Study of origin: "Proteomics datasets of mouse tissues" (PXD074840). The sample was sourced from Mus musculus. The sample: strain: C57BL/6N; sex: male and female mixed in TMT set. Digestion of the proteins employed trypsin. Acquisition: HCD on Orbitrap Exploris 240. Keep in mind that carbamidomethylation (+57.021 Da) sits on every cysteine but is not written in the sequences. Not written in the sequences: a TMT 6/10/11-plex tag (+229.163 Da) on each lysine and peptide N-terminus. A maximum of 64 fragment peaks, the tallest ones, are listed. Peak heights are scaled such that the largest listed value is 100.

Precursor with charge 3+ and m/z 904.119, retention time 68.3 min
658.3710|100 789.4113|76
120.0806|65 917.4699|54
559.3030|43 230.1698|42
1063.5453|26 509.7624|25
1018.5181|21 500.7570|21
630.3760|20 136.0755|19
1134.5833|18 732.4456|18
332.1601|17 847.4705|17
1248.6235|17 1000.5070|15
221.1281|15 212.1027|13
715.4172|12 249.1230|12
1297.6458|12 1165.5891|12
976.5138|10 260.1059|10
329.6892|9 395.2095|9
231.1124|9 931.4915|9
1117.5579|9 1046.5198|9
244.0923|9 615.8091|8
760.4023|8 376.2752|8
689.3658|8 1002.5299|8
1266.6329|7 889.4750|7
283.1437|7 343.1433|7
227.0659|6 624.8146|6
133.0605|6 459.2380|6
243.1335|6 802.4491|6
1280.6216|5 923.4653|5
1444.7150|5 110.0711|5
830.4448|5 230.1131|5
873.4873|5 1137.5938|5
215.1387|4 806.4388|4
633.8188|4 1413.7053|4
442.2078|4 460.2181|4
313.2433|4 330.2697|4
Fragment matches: 133.0605 y_1+, 732.4456 y_4+, 847.4705 y_5+, 976.5138 y_6+, 1063.5453 y_7+, 1134.5833 y_8+, 1297.6458 y_9+, 1444.7150 y_10+, 559.3030 b_4+, 658.3710 b_5+, 789.4113 b_6+, 917.4699 b_7+, 1018.5181 b_8+, 1165.5891 b_9+, 1266.6329 b_10+, 1413.7053 b_11+, 244.0923 y_2-H2O+, 715.4172 y_4-NH3+, 830.4448 y_5-NH3+, 1046.5198 y_7-NH3+, 1117.5579 y_8-NH3+, 1280.6216 y_9-NH3+, 1000.5070 b_8-H2O+, 1248.6235 b_10-H2O+, 630.3760 a_5+, 889.4750 a_7+, 1137.5938 a_9+, 212.1027 internal-QT-H2O, 215.1387 internal-LE-CO, 221.1281 internal-TF-CO, 230.1131 internal-QT, 231.1124 internal-TF-H2O, 243.1335 internal-LE, 249.1230 internal-TF, 260.1059 internal-MQ, 460.2181 internal-VMQT, 689.3658 internal-SEDK, 120.0806 imm F, 136.0755 imm Y, 230.1698 whole tag
Candidate peptides:
* AGSNVMQTFTFYASEDKLEN: 99%
Chemical formula: C114[13C]8H186N26[15N]2O39S | Monoisotopic mass: 2709.3362 Da | Share of listed intensity explained: 79% | Bond coverage: 14 of 19 | Peptide ends: one end was not made by the enzyme